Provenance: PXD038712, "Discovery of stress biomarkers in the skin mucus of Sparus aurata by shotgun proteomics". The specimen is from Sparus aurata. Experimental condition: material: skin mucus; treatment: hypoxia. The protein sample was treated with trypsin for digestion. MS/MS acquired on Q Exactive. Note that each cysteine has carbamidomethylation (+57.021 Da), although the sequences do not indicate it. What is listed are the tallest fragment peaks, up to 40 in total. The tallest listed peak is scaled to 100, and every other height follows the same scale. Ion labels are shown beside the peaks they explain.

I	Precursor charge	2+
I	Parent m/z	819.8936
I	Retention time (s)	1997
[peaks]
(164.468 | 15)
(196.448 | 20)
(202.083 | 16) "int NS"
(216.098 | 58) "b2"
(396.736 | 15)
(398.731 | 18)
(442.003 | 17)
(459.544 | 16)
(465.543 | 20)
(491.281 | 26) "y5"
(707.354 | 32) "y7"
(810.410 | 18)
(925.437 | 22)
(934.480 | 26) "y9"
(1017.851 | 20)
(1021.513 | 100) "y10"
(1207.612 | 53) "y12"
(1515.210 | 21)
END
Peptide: TNSESVSNLSETGSVK
Confidence in the match: 0.90
Modifications: none; Molecular formula: C65H111N19O30; Calculated monoisotopic mass: 1637.7744 Da; Error: -1.1 ppm; Cleavages seen: 6 of 15; Protein: CAP-Gly domain containing linker protein 1 (CLIP1, A0A671VVG4); Location: 187-202; Taxon: Sparus aurata